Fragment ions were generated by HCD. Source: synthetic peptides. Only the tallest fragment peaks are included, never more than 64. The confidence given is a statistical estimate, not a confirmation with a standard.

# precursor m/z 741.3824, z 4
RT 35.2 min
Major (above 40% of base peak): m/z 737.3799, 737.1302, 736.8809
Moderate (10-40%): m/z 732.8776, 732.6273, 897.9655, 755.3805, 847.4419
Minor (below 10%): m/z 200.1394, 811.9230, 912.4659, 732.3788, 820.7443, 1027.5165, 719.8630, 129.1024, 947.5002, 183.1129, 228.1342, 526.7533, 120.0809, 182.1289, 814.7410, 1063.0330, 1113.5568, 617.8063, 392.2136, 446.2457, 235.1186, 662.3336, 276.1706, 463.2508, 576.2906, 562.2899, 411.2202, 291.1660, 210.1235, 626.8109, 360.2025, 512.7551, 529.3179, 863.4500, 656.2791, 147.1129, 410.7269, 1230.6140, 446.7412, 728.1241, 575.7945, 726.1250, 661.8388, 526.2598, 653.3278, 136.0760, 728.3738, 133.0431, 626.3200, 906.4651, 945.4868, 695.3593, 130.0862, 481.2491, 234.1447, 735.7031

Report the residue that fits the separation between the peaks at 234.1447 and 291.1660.
Measured gap 57.0213 versus residue mass 57.0215: a match to glycine (G).

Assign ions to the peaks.
147.1129 y1+; 234.1447 y2+; 291.1660 y3+; 392.2136 y4+; 463.2508 y5+; 719.8630 y13++; 755.3805 y14++; 811.9230 y15++; 847.4419 y16++; 897.9655 y17++; 947.5002 y18++; 1027.5165 y19++; 1063.0330 y20++; 1113.5568 y21++; 1230.6140 y23++; 820.7443 y23+++; 863.4500 y24+++; 912.4659 y25+++; 945.4868 y26+++; 228.1342 b2+; 129.1024 y1-H2O+; 130.0862 y1-NH3+; 210.1235 b2-H2O+; 360.2025 b6-H2O++; 410.7269 b7-H2O++; 411.2202 b7-NH3++; 446.2457 b8-H2O++; 446.7412 b8-NH3++; 526.2598 b9-H2O++; 526.7533 b9-NH3++; 575.7945 b10-H2O++; 576.2906 b10-NH3++; 626.3200 b11-H2O++; 626.8109 b11-NH3++; 661.8388 b12-H2O++; 662.3336 b12-NH3++; 200.1394 a2+; 736.8809 p-H2O++++; 737.1302 p-NH3++++; 235.1186 PH internal; 276.1706 FK internal; 120.0809 imm(F); 133.0431 imm(C(cam)); 136.0760 imm(Y); 737.3799 p-NH3++++ iso1

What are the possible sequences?
QVFKPHTAC[Carbamidomethyl]VTALAYERDGEILATGSK
Est. probability: 0.99

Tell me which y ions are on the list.
y1, y2, y3, y4, y5, y13, y14, y15, y16, y17, y18, y19, y20, y21, y23, y24, y25 and y26.